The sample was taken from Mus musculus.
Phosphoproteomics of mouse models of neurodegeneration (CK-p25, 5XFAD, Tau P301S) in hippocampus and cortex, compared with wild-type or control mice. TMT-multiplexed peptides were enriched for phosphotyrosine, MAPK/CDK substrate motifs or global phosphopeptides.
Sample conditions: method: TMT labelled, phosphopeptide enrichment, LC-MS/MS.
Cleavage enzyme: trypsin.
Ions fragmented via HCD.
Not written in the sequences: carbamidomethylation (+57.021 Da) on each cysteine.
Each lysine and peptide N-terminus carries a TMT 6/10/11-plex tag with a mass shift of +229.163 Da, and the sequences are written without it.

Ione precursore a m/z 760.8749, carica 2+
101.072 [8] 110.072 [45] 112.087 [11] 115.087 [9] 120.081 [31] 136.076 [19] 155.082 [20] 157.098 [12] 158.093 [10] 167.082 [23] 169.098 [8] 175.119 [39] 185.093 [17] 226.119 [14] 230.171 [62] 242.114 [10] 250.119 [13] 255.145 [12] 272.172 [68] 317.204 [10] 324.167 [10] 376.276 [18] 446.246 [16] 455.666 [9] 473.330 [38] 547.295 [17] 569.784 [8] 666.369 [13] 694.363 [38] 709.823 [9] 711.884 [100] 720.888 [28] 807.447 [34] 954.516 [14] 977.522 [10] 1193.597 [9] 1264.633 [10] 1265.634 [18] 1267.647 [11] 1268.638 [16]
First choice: SETFIFQS(ph)PR [very strong]
Molecular formula: C63[13C]4H103N15[15N]O22P
Mass error: +5.1 ppm
Matched intensity: 57%
Backbone bonds with an ion: 8 of 9
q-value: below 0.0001
Organism: Mus musculus
Observed mass: 1519.735 Da
Assignments: 711.884 [precursor-98^2+] | 272.172 [y2] | 230.171 [cleaved tag] | 175.119 [y1] | 694.363 [b4] | 807.447 [b5] | 120.081 [immonium F] | 547.295 [b3] | 446.246 [b2] | 954.516 [b6] | 666.369 [a4] | 255.145 [y2-17] | 112.087 [immonium R-17] | 977.522 [y8-98] | 317.204 [b1] | 158.093 [y1-17] | 101.072 [immonium Q]